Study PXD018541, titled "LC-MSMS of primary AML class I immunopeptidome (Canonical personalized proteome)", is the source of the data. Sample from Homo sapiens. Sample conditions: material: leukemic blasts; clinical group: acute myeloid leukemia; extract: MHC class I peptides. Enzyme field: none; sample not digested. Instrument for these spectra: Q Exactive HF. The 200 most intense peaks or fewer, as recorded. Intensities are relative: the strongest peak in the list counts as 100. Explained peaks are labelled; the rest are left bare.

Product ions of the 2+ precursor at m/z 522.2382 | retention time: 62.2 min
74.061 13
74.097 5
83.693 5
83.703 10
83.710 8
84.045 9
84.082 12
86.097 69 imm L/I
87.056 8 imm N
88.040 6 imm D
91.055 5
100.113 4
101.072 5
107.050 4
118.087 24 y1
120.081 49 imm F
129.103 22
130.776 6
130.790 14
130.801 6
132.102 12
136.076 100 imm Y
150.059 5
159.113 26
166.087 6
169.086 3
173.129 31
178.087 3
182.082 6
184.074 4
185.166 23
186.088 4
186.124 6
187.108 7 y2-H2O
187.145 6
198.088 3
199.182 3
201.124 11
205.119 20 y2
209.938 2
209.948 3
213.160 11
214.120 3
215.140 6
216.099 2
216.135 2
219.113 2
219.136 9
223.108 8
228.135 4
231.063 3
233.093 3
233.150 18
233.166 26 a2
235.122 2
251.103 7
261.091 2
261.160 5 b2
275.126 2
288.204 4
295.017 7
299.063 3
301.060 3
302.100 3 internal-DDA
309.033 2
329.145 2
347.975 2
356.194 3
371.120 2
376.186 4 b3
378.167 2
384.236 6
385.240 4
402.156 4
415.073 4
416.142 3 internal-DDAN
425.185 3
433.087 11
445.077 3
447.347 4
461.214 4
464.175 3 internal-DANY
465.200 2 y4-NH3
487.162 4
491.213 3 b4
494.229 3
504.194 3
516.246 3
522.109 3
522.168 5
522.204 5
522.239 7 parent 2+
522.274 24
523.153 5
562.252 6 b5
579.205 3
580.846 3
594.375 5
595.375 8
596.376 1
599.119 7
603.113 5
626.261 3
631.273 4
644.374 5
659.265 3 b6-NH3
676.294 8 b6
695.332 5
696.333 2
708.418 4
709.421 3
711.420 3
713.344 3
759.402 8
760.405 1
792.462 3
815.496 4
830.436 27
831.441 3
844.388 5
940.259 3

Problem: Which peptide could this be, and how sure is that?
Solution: FIDDANYSV
Match probability: 99%
Also possible: none close

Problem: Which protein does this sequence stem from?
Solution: Antizyme inhibitor 1 (AZIN1, O14977), residues 4 to 12.

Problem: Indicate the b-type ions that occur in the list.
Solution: b2, b3, b4, b5 and b6.